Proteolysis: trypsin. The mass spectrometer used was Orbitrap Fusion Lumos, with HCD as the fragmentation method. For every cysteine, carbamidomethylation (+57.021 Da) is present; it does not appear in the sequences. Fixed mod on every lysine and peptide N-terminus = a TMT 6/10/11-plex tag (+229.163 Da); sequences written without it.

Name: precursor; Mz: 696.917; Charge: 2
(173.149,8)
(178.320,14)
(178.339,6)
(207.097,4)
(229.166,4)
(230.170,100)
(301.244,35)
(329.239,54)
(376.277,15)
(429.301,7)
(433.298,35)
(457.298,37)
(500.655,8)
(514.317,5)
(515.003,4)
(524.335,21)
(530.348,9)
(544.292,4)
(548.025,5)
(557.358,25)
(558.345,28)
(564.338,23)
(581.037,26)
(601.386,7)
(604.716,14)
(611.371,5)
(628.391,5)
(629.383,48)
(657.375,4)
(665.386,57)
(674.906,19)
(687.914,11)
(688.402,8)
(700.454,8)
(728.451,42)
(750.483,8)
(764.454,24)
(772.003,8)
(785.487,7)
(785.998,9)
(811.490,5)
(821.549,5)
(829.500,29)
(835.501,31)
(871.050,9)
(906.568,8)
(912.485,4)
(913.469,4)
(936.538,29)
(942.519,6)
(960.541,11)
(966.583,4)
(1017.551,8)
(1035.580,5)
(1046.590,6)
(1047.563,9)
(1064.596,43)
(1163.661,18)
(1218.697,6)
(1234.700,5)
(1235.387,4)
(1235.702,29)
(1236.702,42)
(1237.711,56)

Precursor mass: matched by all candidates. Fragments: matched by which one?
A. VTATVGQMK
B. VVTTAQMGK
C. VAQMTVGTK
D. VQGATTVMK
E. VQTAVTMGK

Answer: E

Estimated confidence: 99%
Ion assignments: 230.17 is intact tag, 301.24 is a1, 329.24 is b1, 376.28 is y1, 429.30 is a2, 433.30 is y2, 457.30 is b2, 530.35 is a3, 558.35 is b3, 564.34 is y3, 601.39 is a4, 611.37 is b4-18, 629.38 is b4, 665.39 is y4, 687.91 is parent-18^2, 688.40 is parent-17^2, 700.45 is a5, 728.45 is b5, 764.45 is y5, 811.49 is b6-18, 829.50 is b6, 936.54 is y7, 960.54 is b7, 1046.59 is y8-18, 1047.56 is y8-17, 1064.60 is y8